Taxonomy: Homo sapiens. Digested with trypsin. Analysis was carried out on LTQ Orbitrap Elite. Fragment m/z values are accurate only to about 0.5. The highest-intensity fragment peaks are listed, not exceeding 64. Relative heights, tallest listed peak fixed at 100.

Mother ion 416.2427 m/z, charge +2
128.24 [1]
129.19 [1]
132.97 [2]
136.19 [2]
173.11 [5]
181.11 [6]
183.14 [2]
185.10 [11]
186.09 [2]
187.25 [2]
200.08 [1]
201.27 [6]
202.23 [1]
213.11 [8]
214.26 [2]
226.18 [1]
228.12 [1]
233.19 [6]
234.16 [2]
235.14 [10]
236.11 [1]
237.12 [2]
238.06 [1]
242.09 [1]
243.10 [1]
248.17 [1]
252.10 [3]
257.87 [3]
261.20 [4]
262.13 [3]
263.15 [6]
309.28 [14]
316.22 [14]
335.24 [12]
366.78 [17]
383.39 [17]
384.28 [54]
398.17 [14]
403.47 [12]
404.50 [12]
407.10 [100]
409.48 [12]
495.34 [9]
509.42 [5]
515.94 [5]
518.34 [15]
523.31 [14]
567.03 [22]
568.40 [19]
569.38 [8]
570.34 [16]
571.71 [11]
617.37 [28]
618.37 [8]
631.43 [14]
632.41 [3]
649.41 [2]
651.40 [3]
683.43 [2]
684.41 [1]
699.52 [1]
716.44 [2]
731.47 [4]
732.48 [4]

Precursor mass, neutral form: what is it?
The neutral mass is 830.471 Da, from (m/z − 1.00728) × 2.

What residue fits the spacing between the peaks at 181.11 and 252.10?
With a residue mass of 71.04, alanine (A) matches the gap of 70.99.

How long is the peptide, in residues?
Residue count: 7.

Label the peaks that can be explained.
| m/z | ion |
|---|---|
| 181.11 | y1 +R[+6.0201] |
| 252.10 | y2 +A |
| 518.34 | y4 +EH |
| 631.43 | y5 +I |
| 316.22 | y5++ |
| 366.78 | y6++ +T |
| 201.27 | b2 +VT |
| 651.40 | b6 |
| 235.14 | y2-NH3 |
| 173.11 | a2 |
| 407.10 | parent-H2O++ |
| 632.41 | y5 isotope |

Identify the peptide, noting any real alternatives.
1. VTIEHAR[+6.0201] - 0.98

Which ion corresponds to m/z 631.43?
What appears at m/z 631.43 is y5, namely the last 5 residues (IEHAR), charge 1+.

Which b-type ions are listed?
b2 and b6.